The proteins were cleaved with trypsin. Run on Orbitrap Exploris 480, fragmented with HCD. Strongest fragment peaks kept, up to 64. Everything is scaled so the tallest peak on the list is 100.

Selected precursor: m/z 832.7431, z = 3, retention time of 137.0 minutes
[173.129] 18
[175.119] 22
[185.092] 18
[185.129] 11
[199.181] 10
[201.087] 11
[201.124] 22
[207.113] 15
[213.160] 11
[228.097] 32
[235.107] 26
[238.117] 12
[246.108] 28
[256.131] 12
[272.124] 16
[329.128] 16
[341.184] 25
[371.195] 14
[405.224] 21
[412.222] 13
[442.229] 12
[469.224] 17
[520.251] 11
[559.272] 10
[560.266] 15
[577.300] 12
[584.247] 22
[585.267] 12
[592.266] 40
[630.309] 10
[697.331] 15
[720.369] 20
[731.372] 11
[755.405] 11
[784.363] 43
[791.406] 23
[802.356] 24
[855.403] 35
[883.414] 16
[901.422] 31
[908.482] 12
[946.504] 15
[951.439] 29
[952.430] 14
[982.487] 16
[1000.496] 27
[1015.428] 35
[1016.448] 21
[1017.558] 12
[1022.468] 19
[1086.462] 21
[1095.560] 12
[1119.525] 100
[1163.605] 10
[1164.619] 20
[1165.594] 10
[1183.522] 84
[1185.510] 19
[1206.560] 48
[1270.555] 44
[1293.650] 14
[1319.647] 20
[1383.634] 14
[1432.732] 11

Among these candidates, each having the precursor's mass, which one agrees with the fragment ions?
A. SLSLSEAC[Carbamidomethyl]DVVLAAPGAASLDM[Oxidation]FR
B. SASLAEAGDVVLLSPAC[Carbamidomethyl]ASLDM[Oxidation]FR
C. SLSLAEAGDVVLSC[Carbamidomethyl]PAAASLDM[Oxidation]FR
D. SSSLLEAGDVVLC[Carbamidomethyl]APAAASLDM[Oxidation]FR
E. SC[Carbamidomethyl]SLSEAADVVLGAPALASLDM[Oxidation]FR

B, i.e. SASLAEAGDVVLLSPAC[Carbamidomethyl]ASLDM[Oxidation]FR. Count of matched b and y ions: 7 for A, 18 for B, 7 for C, 6 for D and 6 for E.

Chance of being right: 99%
Matched peaks: 173.129: internal-SL-28, 175.119: y1, 185.092: internal-SP, 185.129: internal-LA, 201.087: internal-AE, 201.124: internal-SL, 213.160: internal-VL, 228.097: b3-18, 238.117: internal-SPA-18, 246.108: b3, 256.131: internal-SPA, 272.124: internal-AEA, 329.128: internal-PAC[Carbamidomethyl], 341.184: b4-18, 405.224: y3-64, 412.222: b5-18, 469.224: y3, 520.251: y4-64, 559.272: b6, 560.266: y10-64^2, 584.247: y4, 592.266: y10^2, 630.309: b7, 697.331: y5, 720.369: y6-64, 784.363: y6, 791.406: y7-64, 802.356: b9, 855.403: y7, 883.414: b10-18, 901.422: b10, 951.439: y8-64, 982.487: b11-18, 1000.496: b11, 1015.428: y8, 1022.468: y9-64, 1086.462: y9, 1095.560: b12-18, 1119.525: y10-64, 1183.522: y10, 1206.560: y11-64, 1270.555: y11, 1319.647: y12-64, 1383.634: y12, 1432.732: y13-64